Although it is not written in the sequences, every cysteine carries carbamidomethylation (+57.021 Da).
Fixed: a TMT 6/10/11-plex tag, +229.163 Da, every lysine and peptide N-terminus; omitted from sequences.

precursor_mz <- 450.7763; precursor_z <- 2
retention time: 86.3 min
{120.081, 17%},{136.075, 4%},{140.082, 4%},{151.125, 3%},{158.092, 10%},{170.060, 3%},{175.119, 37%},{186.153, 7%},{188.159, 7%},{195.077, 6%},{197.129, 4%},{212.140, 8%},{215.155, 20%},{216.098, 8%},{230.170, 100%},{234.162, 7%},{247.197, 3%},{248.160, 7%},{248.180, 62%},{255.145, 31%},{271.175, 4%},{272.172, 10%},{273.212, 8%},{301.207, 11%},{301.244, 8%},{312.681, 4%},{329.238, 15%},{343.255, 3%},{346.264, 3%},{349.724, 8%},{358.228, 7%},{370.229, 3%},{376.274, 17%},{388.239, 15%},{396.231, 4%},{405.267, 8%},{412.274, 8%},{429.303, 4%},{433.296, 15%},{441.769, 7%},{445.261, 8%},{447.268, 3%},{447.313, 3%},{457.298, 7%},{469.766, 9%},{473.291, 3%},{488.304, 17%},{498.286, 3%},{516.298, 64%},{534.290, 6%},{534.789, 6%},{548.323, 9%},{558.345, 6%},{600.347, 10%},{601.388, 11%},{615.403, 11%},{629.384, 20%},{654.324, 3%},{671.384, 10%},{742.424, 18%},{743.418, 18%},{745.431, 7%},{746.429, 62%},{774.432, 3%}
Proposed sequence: ASGALPR
Posterior probability: 98%
Could also be: none close
Modifications: only the fixed ones | Monoisotopic mass: 899.5392 Da | Share of listed intensity explained: 45% | Bond coverage: 6 of 6 | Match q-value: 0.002 | Protein match: Isoform 2 of Cyclin-dependent kinase 18 (CDK18, Q07002-3) | Position in protein: 94-100
Ions assigned:
175.119: y1
272.172: y2
600.347: y6
301.207: b1
388.239: b2
445.261: b3
516.298: b4
629.384: b5
158.092: y1-NH3
255.145: y2-NH3
370.229: b2-H2O
498.286: b4-H2O
273.212: a1
488.304: a4
601.388: a5
441.769: precursor-H2O++
216.098: int. SGA
230.170: cleaved tag

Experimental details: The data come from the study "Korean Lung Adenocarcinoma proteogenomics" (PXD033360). Source organism: Homo sapiens. Sample conditions: material: lung tissue; clinical group: never-smoker lung adenocarcinoma without EGFR or ALK alteration; extract: tryptic peptides, high-pH reversed-phase fraction, global proteome; fraction: 11. Digestion: trypsin. Fragmentation by HCD; spectra measured on Q Exactive.